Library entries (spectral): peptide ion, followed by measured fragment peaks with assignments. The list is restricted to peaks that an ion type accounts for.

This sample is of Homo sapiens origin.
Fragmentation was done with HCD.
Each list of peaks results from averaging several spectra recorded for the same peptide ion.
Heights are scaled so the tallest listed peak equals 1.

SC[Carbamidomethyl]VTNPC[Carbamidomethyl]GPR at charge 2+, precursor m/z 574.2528
133.043=0.44 (imm(C(cam)))
175.119=0.17 (y1)
220.075=0.15 (a2)
248.070=0.64 (b2)
272.172=0.12 (y2)
329.194=0.10 (y3)
347.139=0.09 (b3)
430.176=0.08 (b4-H2O)
448.187=0.09 (b4)
489.222=0.13 (y4)
569.251=0.09 (y5-NH3)
586.277=0.84 (y5)
700.320=0.32 (y6)
801.368=1.00 (y7)
900.436=0.66 (y8)
Chance of being right: 0.99

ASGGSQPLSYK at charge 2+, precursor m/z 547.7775
101.070=0.05 (imm(Q))
117.066=0.02 (internal SG-CO)
129.101=0.26 (y1-H2O)
130.085=0.10 (y1-NH3)
131.080=0.34 (a2)
136.074=0.82 (imm(Y))
141.064=0.07 (b2-H2O)
145.059=0.09 (internal SG)
147.111=0.27 (y1)
159.074=0.31 (b2)
198.085=0.20 (b3-H2O)
202.081=0.11 (internal SGG)
216.095=0.09 (b3)
273.124=0.03 (b4)
289.109=0.04 (internal SGGS)
298.174=0.05 (internal PLS)
310.173=0.12 (y2)
397.207=0.25 (y3)
512.255=0.03 (y10++)
607.344=1.00 (y5)
718.378=0.12 (y6-NH3)
822.433=0.12 (y7)
861.448=0.64 (y8-H2O)
879.455=0.21 (y8)
936.476=0.63 (y9)
1023.507=0.12 (y10)
Chance of being right: 0.99

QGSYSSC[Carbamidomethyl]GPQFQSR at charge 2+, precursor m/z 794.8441
101.071=0.02 (a1)
136.075=0.41 (imm(Y))
145.060=0.03 (internal GS)
158.092=0.02 (a2)
168.076=0.04 (b2-H2O)
169.060=0.03 (b2-NH3)
175.119=0.12 (y1)
186.087=0.14 (b2)
216.098=0.09 (internal QS)
223.107=0.08 (internal SY-CO)
226.118=0.02 (internal PQ)
233.092=0.03 (internal SY-H2O)
251.102=0.04 (internal SY)
255.108=0.08 (b3-H2O)
256.092=0.05 (b3-NH3)
262.150=0.21 (y2)
273.118=0.13 (b3)
390.209=0.21 (y3)
408.187=0.03 (a4)
418.171=0.08 (b4-H2O)
419.155=0.11 (b4-NH3)
436.181=0.03 (b4)
490.223=0.04 (y8++)
505.203=0.02 (b5-H2O)
506.187=0.15 (b5-NH3)
537.277=0.21 (y4)
577.255=0.03 (y10++)
592.235=0.02 (b6-H2O)
762.387=0.27 (y6)
785.837=1.00 (p-H2O++)
802.383=0.02 (y7-NH3)
819.409=0.53 (y7)
979.439=0.31 (y8)
1066.471=0.36 (y9)
1153.501=0.34 (y10)
1316.564=0.07 (y11)
1403.595=0.03 (y12)
Chance of being right: 0.99

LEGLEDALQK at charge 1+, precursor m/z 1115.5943
129.102=0.08 (y1-H2O)
185.128=0.05 (internal AL)
187.071=0.06 (internal EG)
242.150=0.21 (internal LQ)
243.133=0.31 (b2)
257.159=0.23 (y2-H2O)
275.171=0.27 (y2)
300.155=0.66 (b3)
316.115=0.24 (internal EDA)
385.244=0.23 (a4)
388.255=0.51 (y3)
413.239=0.13 (b4)
415.184=0.13 (internal GLED)
428.217=0.05 (internal DALQ)
429.198=0.38 (internal EGLE)
459.292=1.00 (y4)
542.283=0.28 (b5)
574.319=0.54 (y5)
639.298=0.25 (b6-H2O)
657.308=0.08 (b6)
700.351=0.30 (a7)
703.363=0.30 (y6)
710.337=0.22 (b7-H2O)
728.349=0.74 (b7)
813.438=0.09 (a8)
823.419=0.07 (b8-H2O)
841.433=0.31 (b8)
873.467=0.56 (y8)
969.491=0.09 (b9)
1098.573=0.35 (p-NH3)
Chance of being right: 0.99

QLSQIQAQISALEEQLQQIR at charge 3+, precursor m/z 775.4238
175.119=1.00 (y1)
200.103=0.26 (internal QA)
201.122=0.20 (internal LS)
216.098=0.31 (internal SQ)
242.150=0.40 (b2)
329.181=0.35 (b3)
416.264=0.49 (y3)
544.318=0.75 (y4)
657.405=0.54 (y5)
785.463=0.33 (y6)
914.502=0.63 (y7)
1043.551=0.58 (y8)
1156.631=0.47 (y9)
1314.708=0.56 (y11)
Chance of being right: 0.98